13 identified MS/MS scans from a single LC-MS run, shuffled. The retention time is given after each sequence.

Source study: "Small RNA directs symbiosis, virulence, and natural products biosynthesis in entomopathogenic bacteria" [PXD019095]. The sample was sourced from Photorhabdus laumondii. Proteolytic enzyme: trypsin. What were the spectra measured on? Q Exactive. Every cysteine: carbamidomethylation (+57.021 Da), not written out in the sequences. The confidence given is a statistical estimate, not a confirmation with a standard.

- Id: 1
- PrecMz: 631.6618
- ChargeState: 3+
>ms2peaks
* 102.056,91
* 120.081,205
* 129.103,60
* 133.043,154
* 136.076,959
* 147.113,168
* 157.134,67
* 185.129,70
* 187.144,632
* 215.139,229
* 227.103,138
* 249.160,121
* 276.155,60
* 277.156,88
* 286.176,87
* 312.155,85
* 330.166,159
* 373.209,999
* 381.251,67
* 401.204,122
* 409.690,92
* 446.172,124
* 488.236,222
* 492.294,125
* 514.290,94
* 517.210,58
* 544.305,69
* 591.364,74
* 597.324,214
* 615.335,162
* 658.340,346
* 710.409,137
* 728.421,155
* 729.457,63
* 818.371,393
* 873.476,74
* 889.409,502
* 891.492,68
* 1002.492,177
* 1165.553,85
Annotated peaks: y1 +K 147.113, y2 +E 276.155, y3 +P 373.209, y4 +D 488.236, y6 +GI 658.340, y7 +C 818.371, y7++ 409.690, y8 +A 889.409, y9 +L 1002.492, y10 +Y 1165.553, b2 +TL 215.139, b3 +D 330.166, b6 +TLA 615.335, b7 +L 728.421, y1-H2O 129.103, b3-H2O 312.155, b6-H2O 597.324, b7-H2O 710.409, b8-H2O 873.476, a2 187.144, internal LA-CO 157.134, internal LA 185.129, internal PE 227.103, internal LY-CO 249.160, internal LY 277.156, internal TLA 286.176, internal DTLA 401.204, internal CGID 446.172, E immonium 102.056, C(cam) immonium 133.043, Y immonium 136.076
Likeliest peptide: TLDTLALYLACGIDPEK
Posterior probability: 0.99
Elution time: 72.5 minutes

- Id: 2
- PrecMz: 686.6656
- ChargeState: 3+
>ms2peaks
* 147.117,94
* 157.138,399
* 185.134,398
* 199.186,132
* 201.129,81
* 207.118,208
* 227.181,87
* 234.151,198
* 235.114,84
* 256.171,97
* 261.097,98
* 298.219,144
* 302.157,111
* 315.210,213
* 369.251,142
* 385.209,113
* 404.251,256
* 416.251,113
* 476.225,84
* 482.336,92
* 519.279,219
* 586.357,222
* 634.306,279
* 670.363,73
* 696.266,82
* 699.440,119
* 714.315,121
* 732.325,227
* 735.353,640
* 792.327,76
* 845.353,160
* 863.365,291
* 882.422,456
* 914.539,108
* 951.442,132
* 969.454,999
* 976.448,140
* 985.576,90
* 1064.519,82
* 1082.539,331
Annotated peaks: y4 404.251, y5 +D 519.279, y6 +D 634.306, y7 +T 735.353, y8 +F 882.422, y9 +S 969.454, y10 +I 1082.539, b7 732.325, b8 +M 863.365, b9 +I 976.448, y9-H2O 951.442, y9-H2O++ 476.225, y10-H2O 1064.519, b7-H2O 714.315, b8-H2O 845.353, internal GMI 302.157
Likeliest peptide: ALMETEGMIISFTDDGISK
Posterior probability: 0.99
Probably co-isolated: IALAIINTTYASQIGLTPAK, charge 3, m/z 687.07; its peaks: b4 369.251, y4 416.251, b5 482.336, y6 586.357, y7 699.440, y9 914.539, y10 985.576
Elution time: 66.7 minutes

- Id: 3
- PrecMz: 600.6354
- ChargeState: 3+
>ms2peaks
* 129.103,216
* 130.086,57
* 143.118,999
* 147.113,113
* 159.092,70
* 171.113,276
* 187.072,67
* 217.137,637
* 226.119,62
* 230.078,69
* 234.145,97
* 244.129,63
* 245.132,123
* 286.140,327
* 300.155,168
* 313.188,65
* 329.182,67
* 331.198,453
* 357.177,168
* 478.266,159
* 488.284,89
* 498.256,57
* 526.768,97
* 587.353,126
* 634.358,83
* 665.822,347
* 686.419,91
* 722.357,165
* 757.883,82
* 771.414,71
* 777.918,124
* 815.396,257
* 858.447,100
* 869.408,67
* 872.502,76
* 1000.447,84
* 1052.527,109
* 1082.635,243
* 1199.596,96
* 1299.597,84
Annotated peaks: y1 +K 147.113, y2 +S 234.145, y3 +P 331.198, y4 +F 478.266, y6 +GV 634.358, y7 +H 771.414, y8 +S 858.447, y9++ +H 498.256, y10 +G 1052.527, y10++ 526.768, y11 +F 1199.596, y12++ +M 665.822, y13++ +I 722.357, y14++ +A 757.883, y15++ +D 815.396, b2 +GI 171.113, b3 +D 286.140, b4 +A 357.177, y1-H2O 129.103, y1-NH3 130.086, y3-H2O 313.188, a2 143.118, a4 329.182, internal DA 187.072, internal IM-CO 217.137, internal IM 245.132, internal IDA 300.155
Likeliest peptide: GIDAIMFGHSHGVFPSK
Posterior probability: 0.99
Elution time: 44.9 minutes

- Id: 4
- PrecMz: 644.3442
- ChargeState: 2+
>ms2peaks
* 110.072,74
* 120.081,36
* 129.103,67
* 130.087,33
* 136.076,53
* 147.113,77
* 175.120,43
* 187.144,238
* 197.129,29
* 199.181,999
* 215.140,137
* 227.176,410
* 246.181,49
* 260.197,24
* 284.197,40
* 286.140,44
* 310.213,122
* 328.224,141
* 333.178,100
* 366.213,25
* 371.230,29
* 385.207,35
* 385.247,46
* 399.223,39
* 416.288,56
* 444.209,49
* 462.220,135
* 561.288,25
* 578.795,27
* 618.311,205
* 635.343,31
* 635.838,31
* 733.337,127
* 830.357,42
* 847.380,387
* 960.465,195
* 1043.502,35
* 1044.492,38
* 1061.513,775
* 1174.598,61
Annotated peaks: y1 +K 147.113, y3 +GE 333.178, y4 +E 462.220, y5 +V 561.288, y6 +G 618.311, y7 +D 733.337, y8 +N 847.380, y9 +L 960.465, y10 +T 1061.513, y11 +I 1174.598, b2 +II 227.176, b3 +T 328.224, y1-H2O 129.103, y1-NH3 130.087, y4-H2O 444.209, y8-NH3 830.357, y10-H2O 1043.502, y10-NH3 1044.492, y11-H2O++ 578.795, b3-H2O 310.213, a2 199.181, parent-H2O++ 635.343, internal IT-CO 187.144, internal IT-H2O 197.129, internal IT 215.140, internal GVE 286.140, parent-H2O++ 13C 635.838
Likeliest peptide: IITLNDGVEGEK
Posterior probability: 0.99
Elution time: 30.0 minutes

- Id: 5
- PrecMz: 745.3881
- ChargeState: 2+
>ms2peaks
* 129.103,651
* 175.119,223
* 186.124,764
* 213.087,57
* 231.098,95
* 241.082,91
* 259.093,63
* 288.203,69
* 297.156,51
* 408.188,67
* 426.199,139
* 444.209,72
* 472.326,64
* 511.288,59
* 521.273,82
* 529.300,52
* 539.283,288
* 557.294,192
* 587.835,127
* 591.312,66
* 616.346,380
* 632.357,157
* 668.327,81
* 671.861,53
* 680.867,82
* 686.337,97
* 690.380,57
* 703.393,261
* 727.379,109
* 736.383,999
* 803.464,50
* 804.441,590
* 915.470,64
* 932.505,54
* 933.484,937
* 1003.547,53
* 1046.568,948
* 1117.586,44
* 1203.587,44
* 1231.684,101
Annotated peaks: y1 +R 175.119, y2 +L 288.203, y4 +AL 472.326, y5 +C 632.357, y6 +A 703.393, y7 +T 804.441, y8 +E 933.484, y9 +L 1046.568, y10++ +K 587.835, y11 +G 1231.684, y11++ 616.346, y12++ +E 680.867, b2 +EE 259.093, b4 +GK 444.209, b5 +L 557.294, b6 +E 686.337, y8-H2O 915.470, y12-H2O++ 671.861, b2-H2O 241.082, b4-H2O 426.199, b5-H2O 539.283, b6-H2O 668.327, a2 231.098, a5 529.300, parent-H2O++ 736.383, internal GK 186.124
Likeliest peptide: EEGKLETACALLR
Posterior probability: 0.99
Elution time: 32.4 minutes

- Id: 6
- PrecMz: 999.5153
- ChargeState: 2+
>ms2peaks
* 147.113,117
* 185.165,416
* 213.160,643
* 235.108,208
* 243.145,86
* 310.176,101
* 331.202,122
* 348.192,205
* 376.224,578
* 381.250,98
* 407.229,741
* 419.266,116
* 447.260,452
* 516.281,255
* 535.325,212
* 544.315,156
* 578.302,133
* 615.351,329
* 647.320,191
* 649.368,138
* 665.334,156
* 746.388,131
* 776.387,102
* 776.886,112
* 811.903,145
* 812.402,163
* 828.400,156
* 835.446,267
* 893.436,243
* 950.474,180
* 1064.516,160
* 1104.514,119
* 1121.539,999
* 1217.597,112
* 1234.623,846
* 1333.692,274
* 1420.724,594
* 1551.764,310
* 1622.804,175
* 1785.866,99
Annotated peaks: y1 +K 147.113, y2 +Y 310.176, y3 +P 407.229, y4 +K 535.325, y5 +N 649.368, y6 +W 835.446, y7 +D 950.474, y8 +N 1064.516, y9 +G 1121.539, y10 +L 1234.623, y11 +V 1333.692, y12 +S 1420.724, y13 +M 1551.764, y13++ 776.387, y14 +A 1622.804, y14++ 811.903, y15 +Y 1785.866, y15++ 893.436, b2 +VL 213.160, b3 +Y 376.224, b4 +A 447.260, b5 +M 578.302, b6 +S 665.334, y9-NH3 1104.514, y10-NH3 1217.597, b6-H2O 647.320, b7-H2O 746.388, a2 185.165, a4 419.266, internal YA 235.108, internal NK 243.145, internal LYA 348.192, y13++ 13C 776.886, y14++ 13C 812.402
Likeliest peptide: VLYAMSVLGNDWNKPYK
Posterior probability: 0.99
Elution time: 54.8 minutes

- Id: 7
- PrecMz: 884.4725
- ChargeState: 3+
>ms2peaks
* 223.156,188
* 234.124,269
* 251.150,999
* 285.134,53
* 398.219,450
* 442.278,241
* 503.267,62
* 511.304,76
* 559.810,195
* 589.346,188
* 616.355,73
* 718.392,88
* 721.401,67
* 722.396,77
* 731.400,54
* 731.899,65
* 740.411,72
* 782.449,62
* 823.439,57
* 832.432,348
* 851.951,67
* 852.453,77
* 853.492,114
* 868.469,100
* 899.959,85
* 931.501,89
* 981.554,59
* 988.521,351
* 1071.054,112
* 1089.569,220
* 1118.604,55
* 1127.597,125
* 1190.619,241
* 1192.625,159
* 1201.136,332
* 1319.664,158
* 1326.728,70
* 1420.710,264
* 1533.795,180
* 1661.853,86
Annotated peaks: y4 442.278, y5 +F 589.346, y6 +E 718.392, y7 +N 832.432, y8 +V 931.501, y9 +G 988.521, y10 +T 1089.569, y11 +T 1190.619, y12 +E 1319.664, y13 +T 1420.710, y14 +L 1533.795, y15 +Q 1661.853, y16++ +H 899.959, y20++ 1071.054, y21++ +L 1127.597, y22++ +F 1201.136, b2 +LH 251.150, b3 +F 398.219, b4 +L 511.304, b8 853.492, b10 +HQ 1118.604, b10++ 559.810, b11++ +L 616.355, b13++ +TE 731.400, y22-NH3++ 1192.625, b13-H2O++ 722.396, b15-H2O++ 823.439, b16-H2O++ 851.951, a2 223.156, internal HF 285.134, b13++ 13C 731.899, b16-H2O++ 13C 852.453
Likeliest peptide: LHFLTGLAHQLTETTGVNEFPAVR
Posterior probability: 0.99
Elution time: 63.4 minutes

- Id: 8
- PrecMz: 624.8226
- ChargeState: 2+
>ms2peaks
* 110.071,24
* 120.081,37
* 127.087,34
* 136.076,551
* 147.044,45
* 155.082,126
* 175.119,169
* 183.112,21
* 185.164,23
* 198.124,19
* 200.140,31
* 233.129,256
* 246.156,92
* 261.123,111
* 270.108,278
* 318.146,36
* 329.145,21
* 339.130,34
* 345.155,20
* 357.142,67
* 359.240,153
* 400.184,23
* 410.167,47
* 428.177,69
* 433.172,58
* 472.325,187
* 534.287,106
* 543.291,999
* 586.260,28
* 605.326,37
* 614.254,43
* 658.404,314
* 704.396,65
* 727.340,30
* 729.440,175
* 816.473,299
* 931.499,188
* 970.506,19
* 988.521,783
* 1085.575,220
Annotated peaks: y1 +R 175.119, y2 +A 246.156, y3 +L 359.240, y4 +I 472.325, y5 +W 658.404, y6 +A 729.440, y7 +S 816.473, y8 +D 931.499, y9 +G 988.521, y10 +P 1085.575, y10++ 543.291, b2 +YP 261.123, b3 +G 318.146, b4 +D 433.172, y9-H2O 970.506, y10-H2O++ 534.287, a2 233.129, internal PG-CO 127.087, internal PG 155.082, internal PGD 270.108, internal SAW 345.155, internal PGDS 357.142, internal PGDSA 428.177, internal PGDSAW 614.254, Y immonium 136.076
Likeliest peptide: YPGDSAWILAR
Posterior probability: 0.99
Elution time: 48.1 minutes

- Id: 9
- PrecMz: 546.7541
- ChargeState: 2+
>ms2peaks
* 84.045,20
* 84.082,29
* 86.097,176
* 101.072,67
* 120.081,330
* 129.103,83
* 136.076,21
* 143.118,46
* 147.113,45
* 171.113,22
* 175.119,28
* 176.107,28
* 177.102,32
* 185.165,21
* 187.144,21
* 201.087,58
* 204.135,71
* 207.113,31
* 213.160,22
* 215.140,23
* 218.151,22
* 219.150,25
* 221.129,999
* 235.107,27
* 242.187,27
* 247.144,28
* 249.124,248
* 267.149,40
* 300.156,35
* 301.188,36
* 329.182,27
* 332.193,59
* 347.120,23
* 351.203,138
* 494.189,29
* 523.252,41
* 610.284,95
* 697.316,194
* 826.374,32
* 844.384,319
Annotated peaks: y1 +K 147.113, y2 +G 204.135, y3 +F 351.203, y5 +GD 523.252, y6 +S 610.284, y7 +S 697.316, y8 +F 844.384, b2 +TF 249.124, y1-H2O 129.103, y8-H2O 826.374, a2 221.129, internal FS-CO 207.113, internal FS 235.107, internal SSGD 347.120, K-NH3 immonium 84.082, F immonium 120.081
Likeliest peptide: TFFSSGDFGK
Posterior probability: 0.99
Elution time: 38.0 minutes

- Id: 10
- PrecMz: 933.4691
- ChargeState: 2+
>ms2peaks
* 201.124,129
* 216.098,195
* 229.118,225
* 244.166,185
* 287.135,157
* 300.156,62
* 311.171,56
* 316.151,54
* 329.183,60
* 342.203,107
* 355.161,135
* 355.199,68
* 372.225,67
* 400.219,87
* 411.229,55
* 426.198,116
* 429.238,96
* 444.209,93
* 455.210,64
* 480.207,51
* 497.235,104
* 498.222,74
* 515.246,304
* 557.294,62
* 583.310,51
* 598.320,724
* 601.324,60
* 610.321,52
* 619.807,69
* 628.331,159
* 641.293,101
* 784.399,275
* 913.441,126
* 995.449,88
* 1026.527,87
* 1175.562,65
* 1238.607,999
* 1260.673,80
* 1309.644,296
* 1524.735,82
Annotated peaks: y2 +PK 244.166, y3 +Q 372.225, y5 +PE 598.320, y6 +W 784.399, y7 +E 913.441, y8 +I 1026.527, y10 +PD 1238.607, y10++ 619.807, y11 +A 1309.644, y13 +SQ 1524.735, b2 +ID 229.118, b3 +I 342.203, b4 +S 429.238, b5 +Q 557.294, b6 +A 628.331, y3-NH3 355.199, b6-H2O 610.321, a2 201.124, internal SQ 216.098, internal SQA 287.135, internal ISQ-H2O 311.171, internal DIS 316.151, internal ISQ 329.183, internal PEQ 355.161, internal ISQA 400.219, internal DISQ 444.209, internal PDIE 455.210, internal PDIEW 641.293
Likeliest peptide: IDISQAPDIEWPEQPK
Posterior probability: 0.99
Elution time: 52.2 minutes

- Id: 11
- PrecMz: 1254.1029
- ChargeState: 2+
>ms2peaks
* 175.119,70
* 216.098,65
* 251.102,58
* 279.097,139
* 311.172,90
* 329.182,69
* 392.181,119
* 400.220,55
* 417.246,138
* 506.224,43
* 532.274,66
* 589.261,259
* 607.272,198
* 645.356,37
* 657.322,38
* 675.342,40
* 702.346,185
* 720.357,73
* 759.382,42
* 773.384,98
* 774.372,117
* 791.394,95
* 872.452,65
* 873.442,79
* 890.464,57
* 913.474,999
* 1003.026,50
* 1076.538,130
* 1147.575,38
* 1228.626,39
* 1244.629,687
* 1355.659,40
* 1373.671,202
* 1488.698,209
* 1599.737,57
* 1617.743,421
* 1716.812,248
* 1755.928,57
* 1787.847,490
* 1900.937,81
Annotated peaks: y1 +R 175.119, y3 +LE 417.246, y4 +D 532.274, y5 +L 645.356, y8 +PGN 913.474, y9 +Y 1076.538, y10 +A 1147.575, y11 +P 1244.629, y12 +E 1373.671, y13 +D 1488.698, y14 +E 1617.743, y15 +V 1716.812, y16 +A 1787.847, y17 +I 1900.937, b2 +DY 279.097, b3 +I 392.181, b4 +N 506.224, b5 +T 607.272, b6 +I 720.357, b7 +A 791.394, b8 +V 890.464, y3-NH3 400.220, y12-H2O 1355.659, y14-H2O 1599.737, b5-H2O 589.261, b6-H2O 702.346, b7-H2O 773.384, b7-NH3 774.372, b8-H2O 872.452, b8-NH3 873.442, a2 251.102, internal NT 216.098, internal INT-H2O 311.172, internal INT 329.182
Likeliest peptide: DYINTIAVEDEPAYPGNLDLER
Posterior probability: 0.99
Elution time: 58.4 minutes

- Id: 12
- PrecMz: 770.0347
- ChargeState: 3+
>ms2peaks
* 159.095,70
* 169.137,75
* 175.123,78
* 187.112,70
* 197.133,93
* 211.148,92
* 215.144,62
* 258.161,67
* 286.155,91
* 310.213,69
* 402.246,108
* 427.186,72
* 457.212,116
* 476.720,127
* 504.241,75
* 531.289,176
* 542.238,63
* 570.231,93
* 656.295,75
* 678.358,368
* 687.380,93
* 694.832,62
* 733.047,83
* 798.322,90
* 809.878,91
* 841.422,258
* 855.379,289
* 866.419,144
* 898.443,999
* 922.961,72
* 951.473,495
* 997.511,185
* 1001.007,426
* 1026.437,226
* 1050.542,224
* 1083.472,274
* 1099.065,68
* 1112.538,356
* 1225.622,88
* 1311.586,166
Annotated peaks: y3 +LNR 402.246, y4 +E 531.289, y5 +F 678.358, y6 +Y 841.422, y7 +G 898.443, y8 +V 997.511, y9 +D 1112.538, y10 +I 1225.622, b2 +VW 286.155, b7 855.379, b8++ +P 476.720, b9 +M 1083.472, b9++ 542.238, b11 +ID 1311.586, b11++ 656.295, a2 258.161, internal PMID 457.212, internal FELN 504.241, internal PHGDY 570.231
Likeliest peptide: VWPHGDYPMIDVGYFELNR
Posterior probability: 0.99
Elution time: 66.0 minutes

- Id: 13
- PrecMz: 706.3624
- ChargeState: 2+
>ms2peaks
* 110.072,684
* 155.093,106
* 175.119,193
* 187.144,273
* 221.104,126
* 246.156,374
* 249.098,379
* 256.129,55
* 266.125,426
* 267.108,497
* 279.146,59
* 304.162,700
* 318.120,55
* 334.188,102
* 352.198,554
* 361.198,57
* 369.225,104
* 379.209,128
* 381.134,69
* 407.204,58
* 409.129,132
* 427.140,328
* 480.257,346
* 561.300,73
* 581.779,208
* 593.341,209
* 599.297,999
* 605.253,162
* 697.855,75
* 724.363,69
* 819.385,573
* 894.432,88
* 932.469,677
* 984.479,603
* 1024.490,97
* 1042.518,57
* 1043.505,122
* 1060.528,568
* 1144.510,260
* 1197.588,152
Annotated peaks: y1 +R 175.119, y2 +E 304.162, y5 +GED 605.253, y7 +LT 819.385, y8 +I 932.469, y9 +Q 1060.528, y10 +H 1197.588, y10++ 599.297, b3 +TIH 352.198, b4 +Q 480.257, b5 +I 593.341, y9-H2O 1042.518, y9-NH3 1043.505, b3-H2O 334.188, a2 187.144, parent-NH3++ 697.855, internal HQ 266.125, internal IHQ 379.209, H immonium 110.072
Likeliest peptide: TIHQILTGEDER
Posterior probability: 0.99
Elution time: 22.6 minutes